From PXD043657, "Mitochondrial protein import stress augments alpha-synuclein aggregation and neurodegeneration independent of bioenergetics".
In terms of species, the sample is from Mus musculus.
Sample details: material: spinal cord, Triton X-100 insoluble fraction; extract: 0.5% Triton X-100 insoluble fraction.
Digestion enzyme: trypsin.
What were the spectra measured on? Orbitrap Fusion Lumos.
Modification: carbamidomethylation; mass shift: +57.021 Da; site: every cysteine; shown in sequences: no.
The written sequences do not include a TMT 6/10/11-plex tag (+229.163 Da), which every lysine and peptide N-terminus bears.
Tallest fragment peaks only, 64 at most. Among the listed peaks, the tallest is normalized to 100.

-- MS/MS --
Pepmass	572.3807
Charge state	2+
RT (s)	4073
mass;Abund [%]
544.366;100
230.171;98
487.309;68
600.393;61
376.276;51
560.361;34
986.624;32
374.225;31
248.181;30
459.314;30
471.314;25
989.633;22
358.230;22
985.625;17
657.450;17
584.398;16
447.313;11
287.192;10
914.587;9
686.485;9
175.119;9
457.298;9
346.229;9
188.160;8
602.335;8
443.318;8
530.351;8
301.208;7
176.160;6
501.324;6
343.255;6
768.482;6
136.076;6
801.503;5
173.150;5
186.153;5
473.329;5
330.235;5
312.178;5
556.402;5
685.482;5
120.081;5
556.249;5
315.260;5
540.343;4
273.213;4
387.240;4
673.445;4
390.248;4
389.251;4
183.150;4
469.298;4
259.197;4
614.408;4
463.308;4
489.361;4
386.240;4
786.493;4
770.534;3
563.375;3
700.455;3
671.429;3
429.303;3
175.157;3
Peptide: GSLLPAK (0.95)
Formula: C47[13C]8H96N10[15N]2O13
Error: +3.5 ppm
Intensity explained: 55%
Cleavages seen: 6 of 6
Stretches of unproven order: none
Marked peaks: y_1 376.276 | y_2 447.313 | y_3 544.366 | y_4 657.450 | y_5 770.534 | b_1 287.192 | b_2 374.225 | b_3 487.309 | b_4 600.393 | b_6 768.482 | y_2-H2O 429.303 | b_3-H2O 469.298 | a_1 259.197 | a_2 346.229 | a_3 459.314 | parent-H2O^2+ 563.375 | cleaved tag 230.171